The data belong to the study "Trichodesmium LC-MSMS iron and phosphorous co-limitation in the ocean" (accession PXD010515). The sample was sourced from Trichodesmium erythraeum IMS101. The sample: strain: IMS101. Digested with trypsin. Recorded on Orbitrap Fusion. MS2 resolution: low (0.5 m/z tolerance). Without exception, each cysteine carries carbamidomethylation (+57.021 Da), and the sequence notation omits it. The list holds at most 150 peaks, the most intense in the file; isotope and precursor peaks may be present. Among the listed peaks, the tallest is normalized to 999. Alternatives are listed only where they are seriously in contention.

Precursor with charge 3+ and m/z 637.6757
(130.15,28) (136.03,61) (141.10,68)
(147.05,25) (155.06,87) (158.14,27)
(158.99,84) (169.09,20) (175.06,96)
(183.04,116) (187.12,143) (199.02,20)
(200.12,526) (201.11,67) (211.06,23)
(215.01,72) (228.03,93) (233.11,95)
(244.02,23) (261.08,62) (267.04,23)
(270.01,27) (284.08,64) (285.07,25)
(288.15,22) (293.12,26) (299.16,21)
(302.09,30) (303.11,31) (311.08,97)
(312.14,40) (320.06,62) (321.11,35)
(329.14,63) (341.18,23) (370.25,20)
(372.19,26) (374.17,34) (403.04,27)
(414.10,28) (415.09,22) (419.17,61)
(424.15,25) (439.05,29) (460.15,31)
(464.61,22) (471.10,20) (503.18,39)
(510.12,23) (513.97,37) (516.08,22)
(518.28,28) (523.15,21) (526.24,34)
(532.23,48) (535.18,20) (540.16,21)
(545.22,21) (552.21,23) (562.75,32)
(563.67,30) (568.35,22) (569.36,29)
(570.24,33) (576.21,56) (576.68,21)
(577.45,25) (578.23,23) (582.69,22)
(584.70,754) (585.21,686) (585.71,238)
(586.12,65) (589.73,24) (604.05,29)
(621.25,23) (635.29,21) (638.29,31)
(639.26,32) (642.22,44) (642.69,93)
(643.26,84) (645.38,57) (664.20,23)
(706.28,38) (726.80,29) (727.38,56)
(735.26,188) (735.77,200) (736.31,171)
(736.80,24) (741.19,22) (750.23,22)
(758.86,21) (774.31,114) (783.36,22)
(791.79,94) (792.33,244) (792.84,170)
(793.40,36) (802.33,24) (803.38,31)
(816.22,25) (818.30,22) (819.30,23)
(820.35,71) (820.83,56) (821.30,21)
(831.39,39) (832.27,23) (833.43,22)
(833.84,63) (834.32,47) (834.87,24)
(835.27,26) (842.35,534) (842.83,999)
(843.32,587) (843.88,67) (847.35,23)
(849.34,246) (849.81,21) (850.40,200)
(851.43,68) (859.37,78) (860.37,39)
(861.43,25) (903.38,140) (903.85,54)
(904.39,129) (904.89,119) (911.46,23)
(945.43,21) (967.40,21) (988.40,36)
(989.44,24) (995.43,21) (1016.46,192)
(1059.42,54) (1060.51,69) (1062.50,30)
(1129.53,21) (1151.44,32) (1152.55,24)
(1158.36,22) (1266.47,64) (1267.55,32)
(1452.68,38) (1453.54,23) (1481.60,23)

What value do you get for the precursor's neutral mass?
M = (m/z − 1.00728) × 3 = 1910.005 Da.

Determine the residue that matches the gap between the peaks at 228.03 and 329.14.
The separation is 101.11, consistent with threonine (T) at residue mass 101.05.

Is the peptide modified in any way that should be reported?
Negative.

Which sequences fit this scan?
NITLWDYRPLLSTYR
Posterior probability: 99%
Close rivals: none close

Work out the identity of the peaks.
| m/z | ion |
|---|---|
| 175.06 | y1+ |
| 526.24 | y4+ |
| 849.34 | y7+ |
| 584.70 | y9++ |
| 642.69 | y10++ |
| 735.77 | y11++ |
| 792.33 | y12++ |
| 842.83 | y13++ |
| 228.03 | b2+ |
| 329.14 | b3+ |
| 1062.50 | b8+ |
| 311.08 | b3-H2O+ |
| 200.12 | a2+ |
| 136.03 | Y immonium |
| 158.99 | W immonium |